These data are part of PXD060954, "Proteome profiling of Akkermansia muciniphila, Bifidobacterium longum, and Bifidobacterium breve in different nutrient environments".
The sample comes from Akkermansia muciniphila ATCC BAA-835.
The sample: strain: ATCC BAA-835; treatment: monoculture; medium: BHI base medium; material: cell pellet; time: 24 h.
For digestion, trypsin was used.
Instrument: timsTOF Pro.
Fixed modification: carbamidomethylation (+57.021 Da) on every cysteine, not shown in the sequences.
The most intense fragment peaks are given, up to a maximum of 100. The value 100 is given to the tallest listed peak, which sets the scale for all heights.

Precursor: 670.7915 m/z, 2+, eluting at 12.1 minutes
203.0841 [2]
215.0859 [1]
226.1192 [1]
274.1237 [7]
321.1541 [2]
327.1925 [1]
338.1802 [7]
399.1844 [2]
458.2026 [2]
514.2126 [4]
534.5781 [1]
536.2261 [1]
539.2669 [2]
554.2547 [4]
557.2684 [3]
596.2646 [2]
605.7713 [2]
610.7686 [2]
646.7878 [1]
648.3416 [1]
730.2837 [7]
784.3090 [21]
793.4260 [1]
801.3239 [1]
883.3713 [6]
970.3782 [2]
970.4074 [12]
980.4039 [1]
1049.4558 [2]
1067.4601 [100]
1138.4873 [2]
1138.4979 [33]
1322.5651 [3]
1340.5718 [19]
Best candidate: MAAPSVDDTDYR
Assignment confidence: confident, 99%
PTMs: none
Formula: C55H85N15O22S
Calculated monoisotopic mass: 1339.5714 Da
Precursor error: -2.2 ppm
Explained intensity: 89%
Bond coverage: 7 of 11
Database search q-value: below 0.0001
Protein: Pyrophosphate--fructose 6-phosphate 1-phosphotransferase (pfp, B2UM45)
Residues: 84-95
Order not fixed by the main ion series: M1-A2, T9-D10, Y11-R12
Peak annotations: 338.1802 y2 | 554.2547 y4 | 784.3090 y6 | 883.3713 y7 | 970.4074 y8 | 1067.4601 y9 | 1138.4979 y10 | 203.0841 b2 | 274.1237 b3 | 458.2026 b5 | 557.2684 b6 | 321.1541 y2-NH3 | 1049.4558 y9-H2O | 596.2646 y11-H2O++ | 539.2669 b6-H2O | 1340.5718 parent | 399.1844 internal PSVD | 514.2126 internal PSVDD